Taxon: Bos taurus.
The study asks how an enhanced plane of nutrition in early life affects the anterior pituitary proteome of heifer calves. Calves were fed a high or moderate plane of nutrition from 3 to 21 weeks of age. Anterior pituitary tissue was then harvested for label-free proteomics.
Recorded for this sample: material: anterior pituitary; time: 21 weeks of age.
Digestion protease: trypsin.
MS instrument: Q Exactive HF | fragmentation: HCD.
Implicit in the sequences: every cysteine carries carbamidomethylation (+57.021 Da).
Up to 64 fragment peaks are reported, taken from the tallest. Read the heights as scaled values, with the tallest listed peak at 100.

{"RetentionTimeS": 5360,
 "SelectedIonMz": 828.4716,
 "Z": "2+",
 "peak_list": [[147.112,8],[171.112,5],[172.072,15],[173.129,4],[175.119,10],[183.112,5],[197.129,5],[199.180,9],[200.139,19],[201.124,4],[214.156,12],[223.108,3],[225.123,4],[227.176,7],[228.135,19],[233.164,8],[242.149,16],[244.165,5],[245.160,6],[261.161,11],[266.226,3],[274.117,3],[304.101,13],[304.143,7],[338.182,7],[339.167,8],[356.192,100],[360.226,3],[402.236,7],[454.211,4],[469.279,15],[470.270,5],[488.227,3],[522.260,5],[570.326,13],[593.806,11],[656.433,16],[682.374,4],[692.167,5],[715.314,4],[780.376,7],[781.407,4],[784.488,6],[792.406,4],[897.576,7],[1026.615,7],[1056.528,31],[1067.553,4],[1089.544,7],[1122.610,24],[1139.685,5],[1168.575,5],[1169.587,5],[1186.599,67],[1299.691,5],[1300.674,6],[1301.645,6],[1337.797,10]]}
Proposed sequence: GNFPTLELQPSLIVK, probability 90%
Calculated mass: 1654.9294 Da | Precursor mass error: -0.5 ppm | Matched intensity: 12% | Cleavages seen: 8 of 14 | Neutral mass: 1654.929 Da | Residues whose order the peaks leave open: G1-N2, P4-T5, P10-V14
Fragment assignments: y1+ (147.112), b2+ (172.072), y6+ (656.433), y7+ (784.488), y8+ (897.576), y9+ (1026.615), y10+ (1139.685), y12+ (1337.797)